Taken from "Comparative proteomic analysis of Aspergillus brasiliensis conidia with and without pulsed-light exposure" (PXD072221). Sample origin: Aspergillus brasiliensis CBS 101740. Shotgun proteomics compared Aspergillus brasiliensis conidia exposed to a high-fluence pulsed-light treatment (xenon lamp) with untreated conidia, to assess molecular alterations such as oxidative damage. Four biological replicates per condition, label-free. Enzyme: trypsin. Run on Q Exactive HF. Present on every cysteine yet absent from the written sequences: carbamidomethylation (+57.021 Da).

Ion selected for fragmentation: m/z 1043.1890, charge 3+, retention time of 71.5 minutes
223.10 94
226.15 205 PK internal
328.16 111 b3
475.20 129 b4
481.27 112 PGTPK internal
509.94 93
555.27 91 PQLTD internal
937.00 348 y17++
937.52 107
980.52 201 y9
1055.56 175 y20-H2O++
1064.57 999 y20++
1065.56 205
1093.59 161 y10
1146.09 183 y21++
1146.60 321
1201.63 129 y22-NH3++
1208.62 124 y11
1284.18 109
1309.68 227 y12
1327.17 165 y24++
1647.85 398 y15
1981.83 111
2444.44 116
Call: VNNM[Oxidation]SFQYPGTPKPQLTDISFQVSLGSR
Reliability: good
Not ruled out: none found
Molecular formula: C138H215N37O44S
Calculated mass: 3126.5444 Da
Error: +0.2 ppm
Measured neutral mass: 3126.545 Da
Residues whose order the peaks leave open: V1-N3, S5-Q7, P9-T11, P12-K13, P14-L16, S20-R28